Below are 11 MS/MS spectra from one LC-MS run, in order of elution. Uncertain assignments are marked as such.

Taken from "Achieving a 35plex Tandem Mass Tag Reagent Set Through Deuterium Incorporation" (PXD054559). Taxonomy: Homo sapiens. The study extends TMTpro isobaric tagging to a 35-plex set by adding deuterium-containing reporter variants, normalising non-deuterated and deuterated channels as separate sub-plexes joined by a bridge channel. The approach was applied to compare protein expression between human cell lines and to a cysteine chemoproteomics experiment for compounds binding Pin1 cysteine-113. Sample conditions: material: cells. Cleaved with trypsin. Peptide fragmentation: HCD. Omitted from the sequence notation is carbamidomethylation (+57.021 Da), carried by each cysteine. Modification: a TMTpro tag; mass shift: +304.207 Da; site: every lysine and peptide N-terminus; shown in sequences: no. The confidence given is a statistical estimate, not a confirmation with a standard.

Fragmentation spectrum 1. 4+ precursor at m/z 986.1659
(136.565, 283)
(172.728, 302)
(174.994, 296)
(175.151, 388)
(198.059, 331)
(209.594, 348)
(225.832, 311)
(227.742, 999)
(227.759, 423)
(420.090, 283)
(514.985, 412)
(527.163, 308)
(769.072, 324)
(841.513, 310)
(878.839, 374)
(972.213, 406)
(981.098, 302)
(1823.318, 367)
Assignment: no confident match

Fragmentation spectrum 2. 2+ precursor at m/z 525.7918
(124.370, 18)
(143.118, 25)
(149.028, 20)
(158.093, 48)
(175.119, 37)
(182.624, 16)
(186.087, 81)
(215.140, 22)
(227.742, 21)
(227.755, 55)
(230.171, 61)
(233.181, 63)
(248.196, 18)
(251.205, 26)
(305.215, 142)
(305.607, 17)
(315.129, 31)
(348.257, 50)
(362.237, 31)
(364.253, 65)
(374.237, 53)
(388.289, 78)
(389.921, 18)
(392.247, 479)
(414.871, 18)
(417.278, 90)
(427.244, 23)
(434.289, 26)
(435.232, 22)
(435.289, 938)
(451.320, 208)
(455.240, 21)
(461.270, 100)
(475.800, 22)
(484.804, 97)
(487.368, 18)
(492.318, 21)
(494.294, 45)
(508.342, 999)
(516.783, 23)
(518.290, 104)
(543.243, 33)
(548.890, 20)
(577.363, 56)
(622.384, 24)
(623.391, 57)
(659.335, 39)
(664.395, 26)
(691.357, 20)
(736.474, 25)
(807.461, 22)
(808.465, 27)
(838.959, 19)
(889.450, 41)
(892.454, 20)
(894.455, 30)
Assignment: no confident match

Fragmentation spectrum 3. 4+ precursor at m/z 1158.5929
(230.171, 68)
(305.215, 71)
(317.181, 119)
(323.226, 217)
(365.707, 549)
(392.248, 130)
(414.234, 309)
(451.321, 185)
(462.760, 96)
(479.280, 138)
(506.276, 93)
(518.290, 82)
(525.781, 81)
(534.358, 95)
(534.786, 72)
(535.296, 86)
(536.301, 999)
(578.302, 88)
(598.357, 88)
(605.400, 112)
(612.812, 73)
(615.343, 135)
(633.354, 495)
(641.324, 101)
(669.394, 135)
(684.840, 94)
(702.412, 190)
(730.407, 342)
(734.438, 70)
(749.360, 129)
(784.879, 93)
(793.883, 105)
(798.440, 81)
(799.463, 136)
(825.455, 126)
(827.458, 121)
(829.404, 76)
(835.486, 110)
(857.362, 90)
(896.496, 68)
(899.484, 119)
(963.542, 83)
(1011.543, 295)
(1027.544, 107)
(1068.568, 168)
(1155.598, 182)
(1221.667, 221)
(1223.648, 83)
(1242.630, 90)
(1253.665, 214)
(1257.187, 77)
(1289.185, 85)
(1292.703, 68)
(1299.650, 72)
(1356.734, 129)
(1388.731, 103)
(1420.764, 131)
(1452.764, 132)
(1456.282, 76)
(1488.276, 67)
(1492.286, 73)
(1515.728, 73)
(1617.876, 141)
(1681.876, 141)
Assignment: no peptide assigned

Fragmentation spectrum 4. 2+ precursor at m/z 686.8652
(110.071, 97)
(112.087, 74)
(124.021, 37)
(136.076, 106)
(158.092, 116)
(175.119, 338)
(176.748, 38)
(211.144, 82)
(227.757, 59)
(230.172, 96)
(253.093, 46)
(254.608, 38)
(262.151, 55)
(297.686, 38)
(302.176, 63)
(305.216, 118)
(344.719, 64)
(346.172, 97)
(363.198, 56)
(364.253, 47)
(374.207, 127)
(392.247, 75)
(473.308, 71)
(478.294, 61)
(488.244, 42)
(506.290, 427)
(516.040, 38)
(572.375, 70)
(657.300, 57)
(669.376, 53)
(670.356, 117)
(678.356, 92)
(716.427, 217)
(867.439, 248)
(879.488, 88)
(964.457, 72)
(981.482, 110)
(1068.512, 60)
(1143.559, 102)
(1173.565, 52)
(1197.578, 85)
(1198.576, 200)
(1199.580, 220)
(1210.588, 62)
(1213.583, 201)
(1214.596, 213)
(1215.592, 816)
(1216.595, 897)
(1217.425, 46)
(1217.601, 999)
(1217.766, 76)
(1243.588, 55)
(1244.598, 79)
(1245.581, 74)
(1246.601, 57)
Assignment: SNPLYMTSR
Confidence in the match: 0.95
Could also be: -
Species: Homo sapiens | Order taken from the database: P3-L4
Explained peaks: y1 175.119, y2 262.151, y3 363.198, y5 657.300, y7 867.439, y8 981.482, b1 392.247, b2 506.290, b4 716.427, b5 879.488, y1-NH3 158.092, y3-NH3 346.172, y8-NH3 964.457, a1 364.253, a2 478.294, precursor-NH3++ 678.356, int(PLY) 374.207, immonium R-NH3 112.087, immonium Y 136.076, cleaved tag 305.216

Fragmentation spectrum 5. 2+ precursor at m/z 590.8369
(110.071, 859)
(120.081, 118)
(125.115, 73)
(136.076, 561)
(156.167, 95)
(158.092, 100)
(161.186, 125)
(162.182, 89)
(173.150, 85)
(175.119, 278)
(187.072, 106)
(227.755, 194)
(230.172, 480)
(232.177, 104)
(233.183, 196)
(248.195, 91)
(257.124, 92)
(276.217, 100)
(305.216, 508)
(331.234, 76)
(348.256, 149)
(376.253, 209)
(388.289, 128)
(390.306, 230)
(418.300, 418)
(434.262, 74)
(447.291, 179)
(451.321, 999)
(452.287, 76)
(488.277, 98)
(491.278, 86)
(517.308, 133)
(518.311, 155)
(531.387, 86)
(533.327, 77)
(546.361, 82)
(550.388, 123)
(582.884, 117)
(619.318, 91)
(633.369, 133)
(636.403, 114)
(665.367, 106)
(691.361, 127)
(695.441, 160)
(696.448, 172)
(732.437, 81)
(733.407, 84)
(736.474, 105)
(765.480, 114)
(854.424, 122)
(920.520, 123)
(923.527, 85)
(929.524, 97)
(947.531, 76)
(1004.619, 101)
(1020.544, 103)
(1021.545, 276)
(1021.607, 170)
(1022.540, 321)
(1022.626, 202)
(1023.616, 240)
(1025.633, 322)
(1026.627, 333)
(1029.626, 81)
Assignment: none found

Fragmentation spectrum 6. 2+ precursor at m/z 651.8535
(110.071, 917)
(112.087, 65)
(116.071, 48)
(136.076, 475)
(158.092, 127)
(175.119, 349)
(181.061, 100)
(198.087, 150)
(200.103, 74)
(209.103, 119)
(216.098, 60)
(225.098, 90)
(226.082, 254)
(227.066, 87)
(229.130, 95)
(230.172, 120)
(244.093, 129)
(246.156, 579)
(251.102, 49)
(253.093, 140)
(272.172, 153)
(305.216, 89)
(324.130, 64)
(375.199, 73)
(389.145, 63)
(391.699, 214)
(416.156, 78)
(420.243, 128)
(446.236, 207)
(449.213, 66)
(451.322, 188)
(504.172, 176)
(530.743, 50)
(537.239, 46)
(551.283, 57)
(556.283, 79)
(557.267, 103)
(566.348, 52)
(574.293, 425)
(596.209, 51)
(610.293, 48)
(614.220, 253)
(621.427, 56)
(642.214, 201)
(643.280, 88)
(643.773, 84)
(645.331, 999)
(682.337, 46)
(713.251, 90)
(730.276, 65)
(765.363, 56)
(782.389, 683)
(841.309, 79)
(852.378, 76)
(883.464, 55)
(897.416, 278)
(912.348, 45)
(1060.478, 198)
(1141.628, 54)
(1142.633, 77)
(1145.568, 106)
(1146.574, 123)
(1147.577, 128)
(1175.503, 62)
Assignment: unidentified

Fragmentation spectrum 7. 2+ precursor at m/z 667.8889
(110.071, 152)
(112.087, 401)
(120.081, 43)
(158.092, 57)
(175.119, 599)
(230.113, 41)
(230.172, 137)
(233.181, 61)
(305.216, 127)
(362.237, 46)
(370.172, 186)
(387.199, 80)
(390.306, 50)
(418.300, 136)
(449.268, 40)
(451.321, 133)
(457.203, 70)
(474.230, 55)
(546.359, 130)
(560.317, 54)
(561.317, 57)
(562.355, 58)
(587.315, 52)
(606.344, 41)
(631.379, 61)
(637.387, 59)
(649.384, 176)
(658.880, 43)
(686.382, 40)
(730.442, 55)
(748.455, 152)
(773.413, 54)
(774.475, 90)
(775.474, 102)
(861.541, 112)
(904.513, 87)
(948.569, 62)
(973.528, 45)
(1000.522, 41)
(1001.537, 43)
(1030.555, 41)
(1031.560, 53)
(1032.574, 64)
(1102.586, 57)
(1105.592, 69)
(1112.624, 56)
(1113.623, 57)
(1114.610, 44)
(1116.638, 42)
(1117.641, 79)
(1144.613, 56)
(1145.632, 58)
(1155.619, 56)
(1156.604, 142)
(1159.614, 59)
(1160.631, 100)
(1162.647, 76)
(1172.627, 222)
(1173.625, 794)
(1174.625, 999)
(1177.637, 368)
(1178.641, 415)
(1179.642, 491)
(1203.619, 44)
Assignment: unassigned

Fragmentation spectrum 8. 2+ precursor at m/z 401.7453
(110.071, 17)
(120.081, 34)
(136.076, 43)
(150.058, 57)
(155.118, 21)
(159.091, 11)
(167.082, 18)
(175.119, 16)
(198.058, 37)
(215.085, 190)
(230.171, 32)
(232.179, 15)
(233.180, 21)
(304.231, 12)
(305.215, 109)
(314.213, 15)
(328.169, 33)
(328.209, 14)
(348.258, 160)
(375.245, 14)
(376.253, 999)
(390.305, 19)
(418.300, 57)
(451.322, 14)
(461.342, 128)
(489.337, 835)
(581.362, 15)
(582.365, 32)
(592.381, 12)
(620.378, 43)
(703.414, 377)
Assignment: no confident match

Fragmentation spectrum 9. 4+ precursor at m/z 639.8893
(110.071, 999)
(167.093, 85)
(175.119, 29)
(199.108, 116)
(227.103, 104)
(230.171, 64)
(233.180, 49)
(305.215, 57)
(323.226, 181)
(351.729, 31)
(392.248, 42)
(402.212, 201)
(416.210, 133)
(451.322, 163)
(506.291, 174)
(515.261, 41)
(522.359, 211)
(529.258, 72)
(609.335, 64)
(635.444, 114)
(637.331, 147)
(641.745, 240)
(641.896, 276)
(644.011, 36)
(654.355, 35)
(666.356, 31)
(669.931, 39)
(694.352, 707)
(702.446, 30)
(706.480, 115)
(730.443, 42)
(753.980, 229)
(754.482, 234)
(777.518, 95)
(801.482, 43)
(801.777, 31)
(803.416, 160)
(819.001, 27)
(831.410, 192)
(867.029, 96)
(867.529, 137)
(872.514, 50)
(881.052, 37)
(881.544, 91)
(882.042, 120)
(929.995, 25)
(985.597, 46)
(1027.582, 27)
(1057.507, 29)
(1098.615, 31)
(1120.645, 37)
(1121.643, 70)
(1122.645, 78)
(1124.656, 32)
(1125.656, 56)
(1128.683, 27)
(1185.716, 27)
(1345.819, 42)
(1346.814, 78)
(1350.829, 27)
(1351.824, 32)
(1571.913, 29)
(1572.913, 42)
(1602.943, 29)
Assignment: no reliable match

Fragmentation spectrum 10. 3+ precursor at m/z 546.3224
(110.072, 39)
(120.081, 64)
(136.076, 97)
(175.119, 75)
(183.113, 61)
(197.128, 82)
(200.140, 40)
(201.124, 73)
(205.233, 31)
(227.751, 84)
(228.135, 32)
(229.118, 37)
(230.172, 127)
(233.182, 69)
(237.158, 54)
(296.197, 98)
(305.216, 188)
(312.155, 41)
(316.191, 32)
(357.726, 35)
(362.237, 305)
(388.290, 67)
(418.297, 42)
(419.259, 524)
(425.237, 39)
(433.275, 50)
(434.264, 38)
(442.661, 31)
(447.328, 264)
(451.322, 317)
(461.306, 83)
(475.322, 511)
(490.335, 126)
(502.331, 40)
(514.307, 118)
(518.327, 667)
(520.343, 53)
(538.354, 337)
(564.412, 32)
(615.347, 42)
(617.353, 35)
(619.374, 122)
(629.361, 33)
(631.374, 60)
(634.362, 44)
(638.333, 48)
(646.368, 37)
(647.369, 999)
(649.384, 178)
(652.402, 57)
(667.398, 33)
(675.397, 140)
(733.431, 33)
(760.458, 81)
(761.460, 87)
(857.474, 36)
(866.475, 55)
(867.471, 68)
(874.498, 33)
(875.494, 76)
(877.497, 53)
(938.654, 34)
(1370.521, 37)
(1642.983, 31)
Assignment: not identified

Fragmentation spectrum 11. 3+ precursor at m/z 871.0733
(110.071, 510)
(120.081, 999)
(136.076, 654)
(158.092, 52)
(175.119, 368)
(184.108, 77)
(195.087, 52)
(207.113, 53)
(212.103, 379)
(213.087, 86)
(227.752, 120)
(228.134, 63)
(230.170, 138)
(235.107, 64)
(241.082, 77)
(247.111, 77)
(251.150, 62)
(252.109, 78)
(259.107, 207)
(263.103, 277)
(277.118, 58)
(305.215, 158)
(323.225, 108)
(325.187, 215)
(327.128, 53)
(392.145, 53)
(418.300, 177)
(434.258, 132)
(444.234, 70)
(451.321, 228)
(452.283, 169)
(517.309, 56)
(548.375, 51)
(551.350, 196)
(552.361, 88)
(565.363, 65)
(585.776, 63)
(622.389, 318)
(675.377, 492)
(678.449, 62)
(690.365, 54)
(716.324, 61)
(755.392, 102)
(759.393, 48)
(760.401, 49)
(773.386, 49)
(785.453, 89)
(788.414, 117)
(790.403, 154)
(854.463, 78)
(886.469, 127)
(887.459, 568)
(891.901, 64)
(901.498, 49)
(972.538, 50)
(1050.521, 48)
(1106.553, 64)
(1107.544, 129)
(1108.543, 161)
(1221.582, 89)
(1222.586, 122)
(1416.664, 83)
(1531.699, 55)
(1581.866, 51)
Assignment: unassigned